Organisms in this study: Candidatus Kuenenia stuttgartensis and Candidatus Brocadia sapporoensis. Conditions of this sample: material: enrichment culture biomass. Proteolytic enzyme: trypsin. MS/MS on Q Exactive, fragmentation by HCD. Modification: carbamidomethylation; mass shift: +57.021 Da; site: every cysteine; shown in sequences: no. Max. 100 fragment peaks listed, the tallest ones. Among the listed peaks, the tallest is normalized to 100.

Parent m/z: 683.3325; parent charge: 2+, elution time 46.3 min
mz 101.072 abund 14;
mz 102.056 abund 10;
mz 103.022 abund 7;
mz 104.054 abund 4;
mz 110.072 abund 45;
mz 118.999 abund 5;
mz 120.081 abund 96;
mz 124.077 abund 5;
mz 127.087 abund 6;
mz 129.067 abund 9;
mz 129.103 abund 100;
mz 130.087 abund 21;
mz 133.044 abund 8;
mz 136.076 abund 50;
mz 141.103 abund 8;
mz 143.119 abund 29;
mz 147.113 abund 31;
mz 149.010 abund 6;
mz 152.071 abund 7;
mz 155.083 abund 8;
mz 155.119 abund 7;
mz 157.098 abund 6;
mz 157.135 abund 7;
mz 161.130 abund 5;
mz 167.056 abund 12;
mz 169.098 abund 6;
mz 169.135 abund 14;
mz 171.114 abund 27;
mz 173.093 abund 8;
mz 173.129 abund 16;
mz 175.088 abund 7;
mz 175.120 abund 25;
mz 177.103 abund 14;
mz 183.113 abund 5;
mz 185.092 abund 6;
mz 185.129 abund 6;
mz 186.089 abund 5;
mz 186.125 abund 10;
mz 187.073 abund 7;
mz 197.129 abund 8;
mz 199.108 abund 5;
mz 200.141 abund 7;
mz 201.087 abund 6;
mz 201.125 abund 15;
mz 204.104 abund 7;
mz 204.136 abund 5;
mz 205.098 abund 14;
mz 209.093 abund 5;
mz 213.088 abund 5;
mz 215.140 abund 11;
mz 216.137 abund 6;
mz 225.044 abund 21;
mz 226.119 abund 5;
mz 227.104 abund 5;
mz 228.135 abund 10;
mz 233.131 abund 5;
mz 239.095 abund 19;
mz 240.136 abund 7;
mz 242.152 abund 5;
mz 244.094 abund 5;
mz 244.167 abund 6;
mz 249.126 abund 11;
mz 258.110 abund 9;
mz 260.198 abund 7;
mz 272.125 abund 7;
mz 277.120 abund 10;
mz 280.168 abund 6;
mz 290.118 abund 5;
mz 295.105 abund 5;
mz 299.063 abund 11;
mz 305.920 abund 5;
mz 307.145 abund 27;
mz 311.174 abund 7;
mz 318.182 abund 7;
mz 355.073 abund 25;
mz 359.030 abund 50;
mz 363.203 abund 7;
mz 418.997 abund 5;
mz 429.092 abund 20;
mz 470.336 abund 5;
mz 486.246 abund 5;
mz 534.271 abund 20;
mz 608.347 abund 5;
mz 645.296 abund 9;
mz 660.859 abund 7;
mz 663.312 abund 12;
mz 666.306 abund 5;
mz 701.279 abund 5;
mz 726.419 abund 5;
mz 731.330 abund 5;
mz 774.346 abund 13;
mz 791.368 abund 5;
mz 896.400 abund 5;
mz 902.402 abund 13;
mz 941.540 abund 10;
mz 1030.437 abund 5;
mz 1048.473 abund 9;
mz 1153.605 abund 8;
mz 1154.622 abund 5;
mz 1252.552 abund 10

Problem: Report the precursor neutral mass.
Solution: First m/z − 1.00728, then × 2: 1364.650 Da.

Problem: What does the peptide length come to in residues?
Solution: It contains 12 residues.

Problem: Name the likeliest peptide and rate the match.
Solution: IGFEQQEGGLCK, 99%

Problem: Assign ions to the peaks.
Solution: 101.07 = imm(Q); 102.06 = imm(E); 120.08 = imm(F); 129.10 = y1-H2O; 130.09 = y1-NH3; 133.04 = imm(C(cam)); 143.12 = a2; 147.11 = y1; 171.11 = b2; 228.14 = internal-GGL; 244.09 = internal-EGG; 290.12 = y2-NH3; 307.15 = y2; 318.18 = b3; 534.27 = y5; 645.30 = y6-H2O; 663.31 = y6; 774.35 = y7-NH3; 791.37 = y7; 902.40 = y8-NH3; 1048.47 = y9; 1252.55 = y11